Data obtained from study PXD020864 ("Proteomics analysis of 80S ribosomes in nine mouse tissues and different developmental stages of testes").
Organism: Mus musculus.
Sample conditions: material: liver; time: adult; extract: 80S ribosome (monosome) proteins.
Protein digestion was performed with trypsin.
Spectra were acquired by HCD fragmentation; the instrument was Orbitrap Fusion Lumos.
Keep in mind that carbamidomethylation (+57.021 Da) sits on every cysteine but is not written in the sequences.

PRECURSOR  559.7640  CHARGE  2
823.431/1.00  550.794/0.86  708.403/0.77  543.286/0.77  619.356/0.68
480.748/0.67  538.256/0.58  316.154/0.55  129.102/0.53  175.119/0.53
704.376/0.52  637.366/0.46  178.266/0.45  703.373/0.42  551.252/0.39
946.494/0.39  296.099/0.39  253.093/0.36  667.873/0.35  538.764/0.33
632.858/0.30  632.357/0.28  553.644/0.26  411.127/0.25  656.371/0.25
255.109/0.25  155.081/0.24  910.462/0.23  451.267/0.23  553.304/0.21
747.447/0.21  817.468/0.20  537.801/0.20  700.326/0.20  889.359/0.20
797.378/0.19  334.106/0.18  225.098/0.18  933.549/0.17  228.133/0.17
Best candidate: [Carbamyl]-DHDASVYLR
ID confidence: probable
Could also be: none in contention
Mods: carbamylation on the N-terminus
Monoisotopic mass: 1117.5152 Da
Precursor error: -1.6 ppm
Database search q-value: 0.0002
Protein: Sarcosine dehydrogenase, mitochondrial (Sardh, Q99LB7)
Ion assignments: 175.119 = y1, 296.099 = b2, 411.127 = b3, 451.267 = y3, 480.748 = y8++, 551.252 = prec-NH3++, 619.356 = y5-H2O, 637.366 = y5, 708.403 = y6, 823.431 = y7